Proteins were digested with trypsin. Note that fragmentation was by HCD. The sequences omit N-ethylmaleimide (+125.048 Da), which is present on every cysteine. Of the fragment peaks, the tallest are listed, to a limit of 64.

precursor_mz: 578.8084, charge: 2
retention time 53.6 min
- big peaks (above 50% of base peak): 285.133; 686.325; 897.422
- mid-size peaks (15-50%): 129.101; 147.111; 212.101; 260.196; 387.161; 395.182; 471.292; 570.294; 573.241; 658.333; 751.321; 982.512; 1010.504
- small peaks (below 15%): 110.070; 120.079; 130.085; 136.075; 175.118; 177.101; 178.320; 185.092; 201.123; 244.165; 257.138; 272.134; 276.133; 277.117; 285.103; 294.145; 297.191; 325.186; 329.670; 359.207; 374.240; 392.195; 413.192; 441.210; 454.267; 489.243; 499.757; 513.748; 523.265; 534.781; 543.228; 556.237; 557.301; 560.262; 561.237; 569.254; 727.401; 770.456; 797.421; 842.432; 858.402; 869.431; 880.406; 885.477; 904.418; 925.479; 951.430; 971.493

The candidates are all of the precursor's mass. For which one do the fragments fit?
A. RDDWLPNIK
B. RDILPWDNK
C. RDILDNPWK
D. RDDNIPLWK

A

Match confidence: confident
Fragment annotation: 129.10 [y1-H2O], 130.09 [y1-NH3], 147.11 [y1], 212.10 [PN internal], 260.20 [y2], 272.13 [b2], 325.19 [LPN internal], 374.24 [y3], 387.16 [b3], 392.20 [b6 2+], 454.27 [y4-NH3], 471.29 [y4], 570.29 [precursor-NH3 2+], 573.24 [b4], 658.33 [a5], 686.33 [b5], 770.46 [y6], 869.43 [a7], 880.41 [b7-NH3], 885.48 [y7], 897.42 [b7], 982.51 [y8-H2O], 1010.50 [b8]